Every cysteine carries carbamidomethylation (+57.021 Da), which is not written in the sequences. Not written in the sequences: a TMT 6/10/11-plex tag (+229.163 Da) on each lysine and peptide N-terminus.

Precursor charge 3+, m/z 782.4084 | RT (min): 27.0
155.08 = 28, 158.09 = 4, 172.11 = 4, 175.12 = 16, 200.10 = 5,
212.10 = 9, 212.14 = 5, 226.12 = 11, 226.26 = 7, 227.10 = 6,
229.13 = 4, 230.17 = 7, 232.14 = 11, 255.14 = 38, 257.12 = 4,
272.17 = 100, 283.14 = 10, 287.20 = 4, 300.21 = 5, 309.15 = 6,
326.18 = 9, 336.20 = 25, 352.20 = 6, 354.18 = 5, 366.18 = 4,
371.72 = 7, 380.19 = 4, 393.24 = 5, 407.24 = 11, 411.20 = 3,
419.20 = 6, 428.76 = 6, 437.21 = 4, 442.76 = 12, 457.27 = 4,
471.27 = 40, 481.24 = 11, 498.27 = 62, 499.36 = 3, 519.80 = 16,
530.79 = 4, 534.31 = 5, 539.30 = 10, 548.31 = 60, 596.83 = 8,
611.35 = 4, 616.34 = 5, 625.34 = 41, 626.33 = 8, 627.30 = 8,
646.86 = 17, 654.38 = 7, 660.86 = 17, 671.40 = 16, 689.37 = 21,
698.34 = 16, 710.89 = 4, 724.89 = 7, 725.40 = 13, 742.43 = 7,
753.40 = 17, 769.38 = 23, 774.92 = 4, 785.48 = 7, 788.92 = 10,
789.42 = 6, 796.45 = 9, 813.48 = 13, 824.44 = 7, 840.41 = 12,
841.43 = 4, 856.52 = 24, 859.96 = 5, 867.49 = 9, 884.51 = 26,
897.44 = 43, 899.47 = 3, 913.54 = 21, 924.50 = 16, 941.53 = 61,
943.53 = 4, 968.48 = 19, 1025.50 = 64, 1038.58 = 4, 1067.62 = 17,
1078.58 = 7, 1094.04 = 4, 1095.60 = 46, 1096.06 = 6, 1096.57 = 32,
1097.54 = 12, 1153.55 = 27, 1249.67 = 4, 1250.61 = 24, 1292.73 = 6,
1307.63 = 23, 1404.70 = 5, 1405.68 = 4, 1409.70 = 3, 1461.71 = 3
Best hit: LRGDAAAGPGPGAGAGAAAEPEPR (high)
PTMs: only the fixed ones
Formula: C96[13C]4H162N31[15N]O33
Calculated monoisotopic mass: 2344.2087 Da
Mass error: -2.3 ppm
Measured neutral mass: 2344.203 Da
Order not fixed by the main ion series: L1-R2, G3-D4, P21-E22
Explained peaks: 272.17 y2, 1025.50 y11, 498.27 y4, 941.53 b8, 548.31 b10^2, 1095.60 b10, 897.44 y9, 625.34 b12^2, 471.27 b8^2, 255.14 y2-NH3, 155.08 GP internal, 1153.55 y13, 884.51 b7, 336.20 b4^2, 856.52 a7, 1250.61 y14, 769.38 y7, 1307.63 y15, 913.54 a8, 689.37 b14^2, 968.48 y10, 660.86 b13^2, 753.40 b16^2, 1067.62 a10, 924.50 b8-NH3, 519.80 b9^2, 175.12 y1, 671.40 b4, 698.34 y6, 813.48 b6, 442.76 b7^2, 840.41 y8, 481.24 y4-NH3, 226.12 AGP internal, 407.24 b6^2, 539.30 b10-H2O^2, 283.14 AGPG internal, 788.92 b17^2, 796.45 b6-NH3, 212.10 GPG internal, 867.49 b7-NH3, 596.83 b11^2, 627.30 y5, 1078.58 b10-NH3, 824.44 b18^2, 654.38 b4-NH3, 785.48 a6, 742.43 b5, 230.17 tag ion, 724.89 b15^2, 371.72 b5^2, 227.10 EP internal, 309.15 GPGP internal, 354.18 PGAGA internal, 200.10 AAG internal, 616.34 b12-H2O^2, 859.96 b19^2, 380.19 PGPGA internal, 1249.67 b12, 1038.58 b9, 257.12 GAGA internal, 158.09 y1-NH3, 437.21 PGPGAG internal, 411.20 PGAGAG internal, 499.36 b2, 1461.71 y17

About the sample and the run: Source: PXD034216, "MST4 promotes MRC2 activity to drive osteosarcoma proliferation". This one is from Homo sapiens. Recorded for this sample: strain: SaOS-2; material: osteosarcoma cells; tmt mix: MST4 overexpression and empty vector control, three replicates each. Digested with trypsin. MS2 spectra: HCD, acquired on Orbitrap Fusion.